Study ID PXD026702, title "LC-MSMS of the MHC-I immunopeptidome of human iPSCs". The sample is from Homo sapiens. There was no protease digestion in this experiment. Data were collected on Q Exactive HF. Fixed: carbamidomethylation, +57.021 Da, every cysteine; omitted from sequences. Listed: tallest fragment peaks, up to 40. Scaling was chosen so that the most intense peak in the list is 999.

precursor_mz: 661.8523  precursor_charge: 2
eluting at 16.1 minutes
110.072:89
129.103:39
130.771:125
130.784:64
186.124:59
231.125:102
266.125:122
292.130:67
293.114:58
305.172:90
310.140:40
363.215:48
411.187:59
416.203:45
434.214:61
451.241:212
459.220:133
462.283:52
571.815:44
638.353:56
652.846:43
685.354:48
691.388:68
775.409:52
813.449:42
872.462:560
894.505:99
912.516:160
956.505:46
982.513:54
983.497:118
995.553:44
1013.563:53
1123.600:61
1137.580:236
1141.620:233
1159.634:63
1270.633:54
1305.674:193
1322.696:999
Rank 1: GKHQPHKVTQY
P(correct): 99%
PTMs: none
Mass error: +0.7 ppm
Measured neutral mass: 1321.690 Da
Marked peaks: imm H = 110.072 | b2 = 186.124 | int(HQ) = 266.125 | y2-H2O = 292.130 | y2-NH3 = 293.114 | b3-H2O = 305.172 | y2 = 310.140 | int(PHK) = 363.215 | y3 = 411.187 | b4-NH3 = 434.214 | b4 = 451.241 | int(PHKV) = 462.283 | y5 = 638.353 | p-H2O^2+ = 652.846 | b6 = 685.354 | int(PHKVTQ) = 691.388 | y6 = 775.409 | b7 = 813.449 | y7 = 872.462 | b8-H2O = 894.505 | b8 = 912.516 | y8-H2O = 982.513 | y8-NH3 = 983.497 | b9-H2O = 995.553 | b9 = 1013.563 | y9 = 1137.580 | b10 = 1141.620 | p = 1322.696